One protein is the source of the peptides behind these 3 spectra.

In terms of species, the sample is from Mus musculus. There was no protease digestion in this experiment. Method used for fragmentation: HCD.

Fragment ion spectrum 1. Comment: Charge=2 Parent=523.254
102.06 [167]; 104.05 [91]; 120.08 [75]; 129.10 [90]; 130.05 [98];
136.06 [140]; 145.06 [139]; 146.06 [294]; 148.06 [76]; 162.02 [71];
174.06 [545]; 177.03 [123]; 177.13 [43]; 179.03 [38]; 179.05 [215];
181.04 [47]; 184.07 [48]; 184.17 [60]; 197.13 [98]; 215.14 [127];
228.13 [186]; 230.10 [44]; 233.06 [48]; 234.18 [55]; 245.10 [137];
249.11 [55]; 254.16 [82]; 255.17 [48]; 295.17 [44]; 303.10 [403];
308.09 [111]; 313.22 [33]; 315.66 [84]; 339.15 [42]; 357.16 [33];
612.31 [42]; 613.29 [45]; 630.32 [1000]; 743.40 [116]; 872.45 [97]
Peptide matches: {"[+42.0106]-MEIPRQTE": "99%"}
Assigned peaks:
102.06 [167] (Imm-E); 104.05 [91] (Imm-M); 120.08 [75] (n/a); 129.10 [90] (n/a); 130.05 [98] (y1-H2O);
136.06 [140] (n/a); 145.06 [139] (n/a); 146.06 [294] (a1); 148.06 [76] (y1); 162.02 [71] (n/a);
174.06 [545] (b1); 177.03 [123] (n/a); 177.13 [43] (n/a); 179.03 [38] (n/a); 179.05 [215] (n/a);
181.04 [47] (n/a); 184.07 [48] (n/a); 184.17 [60] (n/a); 197.13 [98] (n/a); 215.14 [127] (n/a);
228.13 [186] (n/a); 230.10 [44] (n/a); 233.06 [48] (n/a); 234.18 [55] (n/a); 245.10 [137] (n/a);
249.11 [55] (y2); 254.16 [82] (internal-PR); 255.17 [48] (n/a); 295.17 [44] (n/a); 303.10 [403] (b2);
308.09 [111] (n/a); 313.22 [33] (n/a); 315.66 [84] (y5++); 339.15 [42] (n/a); 357.16 [33] (n/a);
612.31 [42] (y5-H2O); 613.29 [45] (y5-NH3); 630.32 [1000] (y5); 743.40 [116] (y6); 872.45 [97] (y7)

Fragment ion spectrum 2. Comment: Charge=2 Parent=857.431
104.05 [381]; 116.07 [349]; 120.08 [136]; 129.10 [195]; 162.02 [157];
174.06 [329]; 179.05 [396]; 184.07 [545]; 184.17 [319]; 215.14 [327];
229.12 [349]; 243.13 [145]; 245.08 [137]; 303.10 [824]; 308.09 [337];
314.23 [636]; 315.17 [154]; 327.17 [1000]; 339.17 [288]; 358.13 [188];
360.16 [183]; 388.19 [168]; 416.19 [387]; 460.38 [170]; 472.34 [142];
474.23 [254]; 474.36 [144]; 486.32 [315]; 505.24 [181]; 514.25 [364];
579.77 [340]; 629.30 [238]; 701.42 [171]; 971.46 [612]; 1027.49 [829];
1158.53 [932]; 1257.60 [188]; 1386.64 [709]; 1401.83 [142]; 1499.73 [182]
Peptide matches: {"[+42.0106]-MEIPRQTEMVELVP": "99%"}
Assigned peaks:
104.05 [381] (Imm-M); 116.07 [349] (y1); 120.08 [136] (n/a); 129.10 [195] (n/a); 162.02 [157] (n/a);
174.06 [329] (b1); 179.05 [396] (n/a); 184.07 [545] (n/a); 184.17 [319] (n/a); 215.14 [327] (y2);
229.12 [349] (internal-VE); 243.13 [145] (internal-EI); 245.08 [137] (n/a); 303.10 [824] (b2); 308.09 [337] (n/a);
314.23 [636] (n/a); 315.17 [154] (n/a); 327.17 [1000] (n/a); 339.17 [288] (n/a); 358.13 [188] (n/a);
360.16 [183] (internal-EMV); 388.19 [168] (a3); 416.19 [387] (b3); 460.38 [170] (n/a); 472.34 [142] (n/a);
474.23 [254] (n/a); 474.36 [144] (n/a); 486.32 [315] (n/a); 505.24 [181] (b8-H2O++); 514.25 [364] (b8++);
579.77 [340] (b9++); 629.30 [238] (b10++); 701.42 [171] (n/a); 971.46 [612] (n/a); 1027.49 [829] (b8);
1158.53 [932] (b9); 1257.60 [188] (b10); 1386.64 [709] (b11); 1401.83 [142] (n/a); 1499.73 [182] (b12)

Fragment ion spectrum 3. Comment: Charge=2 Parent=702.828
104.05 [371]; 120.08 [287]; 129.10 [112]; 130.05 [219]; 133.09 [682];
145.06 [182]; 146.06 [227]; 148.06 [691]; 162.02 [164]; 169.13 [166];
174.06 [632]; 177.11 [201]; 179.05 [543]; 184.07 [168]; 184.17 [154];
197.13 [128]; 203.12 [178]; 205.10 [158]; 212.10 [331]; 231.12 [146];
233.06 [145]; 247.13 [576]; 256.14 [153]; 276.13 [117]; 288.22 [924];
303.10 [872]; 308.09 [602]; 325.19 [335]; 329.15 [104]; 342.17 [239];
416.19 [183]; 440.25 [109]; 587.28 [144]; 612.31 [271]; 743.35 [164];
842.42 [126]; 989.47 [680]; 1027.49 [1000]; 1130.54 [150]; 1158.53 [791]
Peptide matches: {"[+42.0106]-MEIPRQTEMVE": "99%"}
Assigned peaks:
104.05 [371] (Imm-M); 120.08 [287] (n/a); 129.10 [112] (n/a); 130.05 [219] (y1-H2O); 133.09 [682] (n/a);
145.06 [182] (n/a); 146.06 [227] (a1); 148.06 [691] (y1); 162.02 [164] (n/a); 169.13 [166] (n/a);
174.06 [632] (b1); 177.11 [201] (n/a); 179.05 [543] (n/a); 184.07 [168] (n/a); 184.17 [154] (n/a);
197.13 [128] (n/a); 203.12 [178] (internal-MV-CO); 205.10 [158] (n/a); 212.10 [331] (n/a); 231.12 [146] (internal-MV);
233.06 [145] (n/a); 247.13 [576] (y2); 256.14 [153] (n/a); 276.13 [117] (n/a); 288.22 [924] (n/a);
303.10 [872] (b2); 308.09 [602] (n/a); 325.19 [335] (n/a); 329.15 [104] (n/a); 342.17 [239] (n/a);
416.19 [183] (b3); 440.25 [109] (n/a); 587.28 [144] (n/a); 612.31 [271] (internal-PRQTE); 743.35 [164] (internal-PRQTEM);
842.42 [126] (n/a); 989.47 [680] (y8); 1027.49 [1000] (b8); 1130.54 [150] (a9); 1158.53 [791] (b9)

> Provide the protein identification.
Sodium-coupled neutral amino acid transporter 3 (Slc38a3, Q9DCP2).

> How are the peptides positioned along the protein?
MEIPRQTE (1-8), MEIPRQTEMVE (1-11), MEIPRQTEMVELVP (1-14).

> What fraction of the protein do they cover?
Sequence coverage is 3% (14 of 505 residues).